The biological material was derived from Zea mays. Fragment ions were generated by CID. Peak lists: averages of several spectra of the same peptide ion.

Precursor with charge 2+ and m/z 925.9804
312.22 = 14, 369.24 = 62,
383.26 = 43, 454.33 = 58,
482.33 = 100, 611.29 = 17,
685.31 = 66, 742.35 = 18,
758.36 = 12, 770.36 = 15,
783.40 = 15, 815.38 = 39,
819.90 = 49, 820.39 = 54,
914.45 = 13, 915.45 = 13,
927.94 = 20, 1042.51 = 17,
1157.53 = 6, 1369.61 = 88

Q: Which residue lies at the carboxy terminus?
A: Lysine, i.e. K.

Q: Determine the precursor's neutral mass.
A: Taking the proton mass 1.00728 off the m/z and then multiplying by 2 gives 1849.946 Da.

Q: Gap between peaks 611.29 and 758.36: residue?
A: With a residue mass of 147.07, phenylalanine (F) matches the gap of 147.07.

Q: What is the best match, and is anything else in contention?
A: LVVGLPDDGAVGFVDSYK
Posterior probability: 0.99

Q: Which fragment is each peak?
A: 312.22 b3, 369.24 b4, 454.33 a5, 482.33 b5, 611.29 y5, 685.31 y13++, 758.36 y6, 770.36 y15++, 815.38 y7, 819.90 y16++, 820.39 y16++ iso1, 914.45 y8, 915.45 y8 iso1, 1042.51 y10, 1157.53 y11, 1369.61 y13

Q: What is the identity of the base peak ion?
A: For m/z 482.33, the assignment is b5: the first 5 residues (LVVGL), charge 1+.